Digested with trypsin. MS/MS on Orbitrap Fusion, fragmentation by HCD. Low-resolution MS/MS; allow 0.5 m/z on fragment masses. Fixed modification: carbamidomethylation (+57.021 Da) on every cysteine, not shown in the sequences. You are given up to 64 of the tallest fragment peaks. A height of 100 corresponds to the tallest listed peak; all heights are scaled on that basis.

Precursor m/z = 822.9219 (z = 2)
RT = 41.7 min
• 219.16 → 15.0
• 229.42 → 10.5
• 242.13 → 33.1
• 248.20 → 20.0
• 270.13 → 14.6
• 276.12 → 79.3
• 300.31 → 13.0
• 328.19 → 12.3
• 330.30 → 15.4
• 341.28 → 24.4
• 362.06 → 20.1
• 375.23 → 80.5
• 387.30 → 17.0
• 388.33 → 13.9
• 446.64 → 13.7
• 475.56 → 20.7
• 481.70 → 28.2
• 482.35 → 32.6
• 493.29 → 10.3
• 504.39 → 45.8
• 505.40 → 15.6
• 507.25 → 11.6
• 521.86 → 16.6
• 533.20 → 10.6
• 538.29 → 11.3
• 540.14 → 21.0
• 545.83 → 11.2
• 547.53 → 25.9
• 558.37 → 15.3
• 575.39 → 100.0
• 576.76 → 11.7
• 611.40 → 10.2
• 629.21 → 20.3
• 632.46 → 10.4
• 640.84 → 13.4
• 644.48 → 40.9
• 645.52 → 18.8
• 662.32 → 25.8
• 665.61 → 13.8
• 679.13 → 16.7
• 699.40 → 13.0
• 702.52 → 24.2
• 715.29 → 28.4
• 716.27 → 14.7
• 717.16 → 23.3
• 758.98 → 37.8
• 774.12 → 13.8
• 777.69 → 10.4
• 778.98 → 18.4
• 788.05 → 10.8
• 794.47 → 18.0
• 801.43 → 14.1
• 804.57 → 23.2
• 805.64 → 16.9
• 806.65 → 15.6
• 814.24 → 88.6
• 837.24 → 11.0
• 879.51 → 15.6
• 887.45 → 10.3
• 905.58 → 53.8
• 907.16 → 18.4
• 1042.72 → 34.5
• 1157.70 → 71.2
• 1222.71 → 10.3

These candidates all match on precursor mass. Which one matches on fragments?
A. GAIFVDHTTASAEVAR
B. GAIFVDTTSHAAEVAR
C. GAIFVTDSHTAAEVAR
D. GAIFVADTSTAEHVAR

Answer: A
b and y ion matches: 12 for A, 9 for B, 7 for C and 8 for D.

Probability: 0.99
Peak annotations: 242.13 [b3], 521.86 [y10²⁺], 629.21 [y12²⁺], 632.46 [y6], 702.52 [y13²⁺], 758.98 [y14²⁺], 804.57 [y8], 814.24 [prec-H2O²⁺], 905.58 [y9], 1042.72 [y10], 1157.70 [y11]